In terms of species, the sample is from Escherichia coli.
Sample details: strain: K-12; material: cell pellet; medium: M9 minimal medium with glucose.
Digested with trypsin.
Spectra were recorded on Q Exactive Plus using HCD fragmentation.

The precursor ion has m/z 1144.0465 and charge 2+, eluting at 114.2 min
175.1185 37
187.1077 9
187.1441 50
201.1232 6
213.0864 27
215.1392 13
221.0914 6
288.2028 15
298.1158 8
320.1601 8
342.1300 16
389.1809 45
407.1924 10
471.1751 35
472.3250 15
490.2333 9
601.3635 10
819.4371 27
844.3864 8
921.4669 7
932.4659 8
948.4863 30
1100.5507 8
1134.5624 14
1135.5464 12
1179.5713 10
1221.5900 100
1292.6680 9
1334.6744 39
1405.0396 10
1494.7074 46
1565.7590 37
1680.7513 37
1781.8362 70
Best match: YGVSVTDAC(+57.02)ISWEMTDALLR (prob. 90%)
Calculated monoisotopic mass: 2286.0661 Da | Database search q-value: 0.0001 | Protein match: Phospho-2-dehydro-3-deoxyheptonate aldolase, Tyr-sensitive (aroF, P00888) | Protein positions: 322-341 | Neutral mass: 2286.078 Da | Order taken from the database: Y1-G2, M14-D16, A17-L18
Peak assignments: 175.12 -> y(1), 288.20 -> y(2), 472.33 -> y(4), 819.44 -> y(7), 948.49 -> y(8), 1134.56 -> y(9), 1221.59 -> y(10), 1334.67 -> y(11), 1494.71 -> y(12), 1565.76 -> y(13), 1680.75 -> y(14), 1781.84 -> y(15), 221.09 -> b(2), 320.16 -> b(3), 407.19 -> b(4), 389.18 -> b(4)-H2O, 187.11 -> int VS, 201.12 -> int VT